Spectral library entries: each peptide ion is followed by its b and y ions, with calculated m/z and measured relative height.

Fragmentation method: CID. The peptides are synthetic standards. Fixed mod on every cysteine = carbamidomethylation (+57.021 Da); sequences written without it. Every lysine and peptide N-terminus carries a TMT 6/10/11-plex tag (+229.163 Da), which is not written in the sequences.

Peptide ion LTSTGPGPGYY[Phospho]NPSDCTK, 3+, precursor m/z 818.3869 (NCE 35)
MZ: 786.456; y: 100; annotation: b6+
MZ: 468.737; y: 16; annotation: y6++
MZ: 376.276; y: 15; annotation: y1+
MZ: 843.477; y: 14; annotation: b7+
MZ: 936.466; y: 13; annotation: y6+
MZ: 805.842; y: 12; annotation: y11++
MZ: 689.403; y: 11; annotation: b5+
MZ: 752.381; y: 9; annotation: y4+
MZ: 1050.509; y: 9; annotation: y7+
MZ: 525.758; y: 8; annotation: y7++
MZ: 632.382; y: 8; annotation: b4+
MZ: 637.354; y: 8; annotation: y3+
MZ: 911.389; y: 7; annotation: y14++
MZ: 1517.688; y: 7; annotation: b12+
MZ: 647.273; y: 6; annotation: y8++
MZ: 728.805; y: 6; annotation: y9++
MZ: 839.413; y: 6; annotation: y5+
MZ: 477.323; y: 5; annotation: y2+
MZ: 882.879; y: 5; annotation: y13++
MZ: 997.552; y: 5; annotation: b9+
MZ: 1160.615; y: 5; annotation: b10+
MZ: 1293.538; y: 5; annotation: y8+
MZ: 1403.645; y: 5; annotation: b11+
MZ: 757.315; y: 4; annotation: y10++
MZ: 343.254; y: 3; annotation: b1+
MZ: 1005.429; y: 3; annotation: y16++
MZ: 1055.953; y: 3; annotation: y17++
MZ: 444.302; y: 2; annotation: b2+
MZ: 531.334; y: 2; annotation: b3+
MZ: 834.352; y: 2; annotation: y12++
MZ: 940.530; y: 2; annotation: b8+
MZ: 961.913; y: 2; annotation: y15++
MZ: 319.181; y: 1; annotation: y3++

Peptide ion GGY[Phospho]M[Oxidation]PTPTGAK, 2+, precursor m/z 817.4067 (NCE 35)
MZ: 702.435; y: 100; annotation: y5+
MZ: 900.535; y: 50; annotation: y7+
MZ: 376.276; y: 34; annotation: y1+
MZ: 734.278; y: 26; annotation: b4+
MZ: 504.334; y: 22; annotation: y3+
MZ: 1258.538; y: 19; annotation: b10+
MZ: 932.379; y: 17; annotation: b6+
MZ: 587.243; y: 15; annotation: b3+
MZ: 447.313; y: 10; annotation: y2+
MZ: 605.382; y: 5; annotation: y4+
MZ: 645.804; y: 5; annotation: y9++
MZ: 1130.479; y: 5; annotation: b8+
MZ: 344.213; y: 4; annotation: b2+
MZ: 1029.431; y: 4; annotation: b7+
MZ: 1047.571; y: 4; annotation: y8+
MZ: 287.192; y: 3; annotation: b1+
MZ: 803.482; y: 3; annotation: y6+
MZ: 1187.500; y: 3; annotation: b9+
MZ: 1347.622; y: 3; annotation: y10+
MZ: 831.331; y: 2; annotation: b5+
MZ: 1290.600; y: 1; annotation: y9+

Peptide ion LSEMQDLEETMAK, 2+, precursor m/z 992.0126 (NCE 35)
MZ: 933.455; y: 100; annotation: b6+
MZ: 1050.570; y: 70; annotation: y7+
MZ: 559.329; y: 27; annotation: b3+
MZ: 679.401; y: 26; annotation: y4+
MZ: 808.444; y: 26; annotation: y5+
MZ: 1175.582; y: 26; annotation: b8+
MZ: 1165.597; y: 23; annotation: y8+
MZ: 937.486; y: 22; annotation: y6+
MZ: 1304.624; y: 22; annotation: b9+
MZ: 818.428; y: 19; annotation: b5+
MZ: 1046.539; y: 19; annotation: b7+
MZ: 1424.696; y: 19; annotation: y10+
MZ: 1640.771; y: 19; annotation: y12+
MZ: 376.276; y: 18; annotation: y1+
MZ: 690.369; y: 17; annotation: b4+
MZ: 447.313; y: 16; annotation: y2+
MZ: 578.353; y: 13; annotation: y3+
MZ: 1607.749; y: 12; annotation: b12+
MZ: 343.254; y: 11; annotation: b1+
MZ: 1293.656; y: 11; annotation: y9+
MZ: 430.286; y: 9; annotation: b2+
MZ: 1405.672; y: 9; annotation: b10+
MZ: 1536.712; y: 8; annotation: b11+
MZ: 820.889; y: 6; annotation: y12++
MZ: 1553.739; y: 6; annotation: y11+

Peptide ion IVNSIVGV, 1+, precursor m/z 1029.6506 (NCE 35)
MZ: 756.482; y: 100; annotation: b5+
MZ: 855.550; y: 100; annotation: b6+
MZ: 643.398; y: 63; annotation: b4+
MZ: 912.572; y: 54; annotation: b7+
MZ: 556.366; y: 26; annotation: b3+
MZ: 442.323; y: 19; annotation: b2+
MZ: 343.254; y: 12; annotation: b1+
MZ: 687.404; y: 1; annotation: y7+

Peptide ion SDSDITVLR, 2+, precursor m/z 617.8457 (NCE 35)
MZ: 601.403; y: 100; annotation: y5+
MZ: 634.288; y: 95; annotation: b4+
MZ: 803.462; y: 40; annotation: y7+
MZ: 432.229; y: 39; annotation: b2+
MZ: 947.488; y: 21; annotation: b7+
MZ: 1060.572; y: 20; annotation: b8+
MZ: 848.420; y: 17; annotation: b6+
MZ: 747.372; y: 16; annotation: b5+
MZ: 488.319; y: 14; annotation: y4+
MZ: 918.489; y: 7; annotation: y8+
MZ: 317.202; y: 5; annotation: b1+
MZ: 519.261; y: 5; annotation: b3+
MZ: 175.119; y: 3; annotation: y1+
MZ: 716.430; y: 3; annotation: y6+
MZ: 288.203; y: 2; annotation: y2+
MZ: 387.271; y: 2; annotation: y3+
MZ: 402.235; y: 2; annotation: y7++
MZ: 301.205; y: 1; annotation: y5++

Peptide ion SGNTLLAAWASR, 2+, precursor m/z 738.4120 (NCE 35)
MZ: 957.557; y: 100; annotation: b8+
MZ: 702.398; y: 70; annotation: b5+
MZ: 886.520; y: 62; annotation: b7+
MZ: 815.482; y: 57; annotation: b6+
MZ: 887.510; y: 52; annotation: y8+
MZ: 589.314; y: 36; annotation: b4+
MZ: 661.342; y: 36; annotation: y6+
MZ: 774.426; y: 34; annotation: y7+
MZ: 1159.622; y: 30; annotation: y11+
MZ: 590.305; y: 29; annotation: y5+
MZ: 988.557; y: 23; annotation: y9+
MZ: 488.267; y: 22; annotation: b3+
MZ: 1301.705; y: 21; annotation: b11+
MZ: 444.259; y: 18; annotation: y8++
MZ: 519.267; y: 17; annotation: y4+
MZ: 1143.636; y: 17; annotation: b9+
MZ: 1214.673; y: 15; annotation: b10+
MZ: 317.202; y: 12; annotation: b1+
MZ: 1102.600; y: 10; annotation: y10+
MZ: 374.224; y: 7; annotation: b2+
MZ: 333.188; y: 6; annotation: y3+
MZ: 262.151; y: 3; annotation: y2+

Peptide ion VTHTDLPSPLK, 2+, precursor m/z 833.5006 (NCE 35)
MZ: 783.420; y: 100; annotation: b5+
MZ: 883.581; y: 77; annotation: y6+
MZ: 770.497; y: 72; annotation: y5+
MZ: 896.504; y: 40; annotation: b6+
MZ: 586.413; y: 29; annotation: y3+
MZ: 1099.656; y: 16; annotation: y8+
MZ: 1337.763; y: 15; annotation: y10+
MZ: 376.276; y: 14; annotation: y1+
MZ: 998.608; y: 14; annotation: y7+
MZ: 329.239; y: 10; annotation: b1+
MZ: 567.345; y: 10; annotation: b3+
MZ: 1236.715; y: 10; annotation: y9+
MZ: 430.286; y: 8; annotation: b2+
MZ: 1290.725; y: 8; annotation: b10+
MZ: 668.393; y: 7; annotation: b4+
MZ: 669.385; y: 7; annotation: y10++
MZ: 673.445; y: 7; annotation: y4+
MZ: 1080.589; y: 6; annotation: b8+
MZ: 385.752; y: 3; annotation: y5++
MZ: 618.861; y: 2; annotation: y9++
MZ: 993.557; y: 2; annotation: b7+
MZ: 489.360; y: 1; annotation: y2+
MZ: 550.332; y: 1; annotation: y8++

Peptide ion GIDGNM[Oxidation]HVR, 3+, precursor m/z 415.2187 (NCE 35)
MZ: 365.177; y: 100; annotation: y6++
MZ: 515.303; y: 79; annotation: b3+
MZ: 175.119; y: 23; annotation: y1+
MZ: 274.187; y: 21; annotation: y2+
MZ: 535.269; y: 18; annotation: b8++
MZ: 686.367; y: 15; annotation: b5+
MZ: 485.734; y: 13; annotation: b7++
MZ: 279.644; y: 10; annotation: y4++
MZ: 400.276; y: 10; annotation: b2+
MZ: 572.324; y: 10; annotation: b4+
MZ: 206.127; y: 8; annotation: y3++
MZ: 558.282; y: 8; annotation: y4+
MZ: 287.192; y: 5; annotation: b1+
MZ: 336.666; y: 5; annotation: y5++
MZ: 411.246; y: 5; annotation: y3+
MZ: 833.402; y: 3; annotation: b6+

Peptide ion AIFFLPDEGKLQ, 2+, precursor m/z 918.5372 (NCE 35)
MZ: 1015.562; y: 100; annotation: y7+
MZ: 821.512; y: 90; annotation: b5+
MZ: 708.428; y: 63; annotation: b4+
MZ: 845.503; y: 56; annotation: b11++
MZ: 803.482; y: 49; annotation: y5+
MZ: 788.961; y: 38; annotation: b10++
MZ: 561.360; y: 34; annotation: b3+
MZ: 1033.592; y: 34; annotation: b7+
MZ: 674.440; y: 33; annotation: y4+
MZ: 1128.646; y: 27; annotation: y8+
MZ: 1275.715; y: 26; annotation: y9+
MZ: 1422.783; y: 26; annotation: y10+
MZ: 414.291; y: 24; annotation: b2+
MZ: 301.207; y: 16; annotation: b1+
MZ: 768.437; y: 13; annotation: y11++
MZ: 1535.867; y: 12; annotation: y11+
MZ: 1162.635; y: 9; annotation: b8+
MZ: 711.895; y: 6; annotation: y10++
MZ: 617.418; y: 5; annotation: y3+
MZ: 1219.656; y: 5; annotation: b9+
MZ: 638.361; y: 4; annotation: y9++
MZ: 508.285; y: 2; annotation: y7++
MZ: 564.827; y: 2; annotation: y8++

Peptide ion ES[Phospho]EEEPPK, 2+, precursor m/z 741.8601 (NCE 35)
MZ: 570.381; y: 100; annotation: y3+
MZ: 913.339; y: 71; annotation: b5+
MZ: 376.276; y: 25; annotation: y1+
MZ: 699.424; y: 13; annotation: y4+
MZ: 784.296; y: 13; annotation: b4+
MZ: 957.509; y: 12; annotation: y6+
MZ: 828.466; y: 9; annotation: y5+
MZ: 359.213; y: 7; annotation: b1+
MZ: 473.328; y: 7; annotation: y2+
MZ: 526.211; y: 5; annotation: b2+
MZ: 655.254; y: 5; annotation: b3+
MZ: 1010.392; y: 2; annotation: b6+
MZ: 1124.507; y: 2; annotation: y7+

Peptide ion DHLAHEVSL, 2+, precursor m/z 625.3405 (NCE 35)
MZ: 516.277; y: 100; annotation: b7++
MZ: 466.743; y: 85; annotation: b6++
MZ: 559.793; y: 47; annotation: b8++
MZ: 666.377; y: 27; annotation: b4+
MZ: 595.340; y: 16; annotation: b3+
MZ: 402.222; y: 14; annotation: b5++
MZ: 453.246; y: 14; annotation: y8++
MZ: 803.436; y: 11; annotation: b5+
MZ: 584.304; y: 10; annotation: y5+
MZ: 345.197; y: 8; annotation: b1+
MZ: 482.256; y: 5; annotation: b2+
MZ: 655.341; y: 4; annotation: y6+
MZ: 905.484; y: 4; annotation: y8+
MZ: 932.479; y: 3; annotation: b6+
MZ: 219.134; y: 2; annotation: y2+
MZ: 447.245; y: 2; annotation: y4+
MZ: 768.425; y: 1; annotation: y7+
MZ: 1031.547; y: 1; annotation: b7+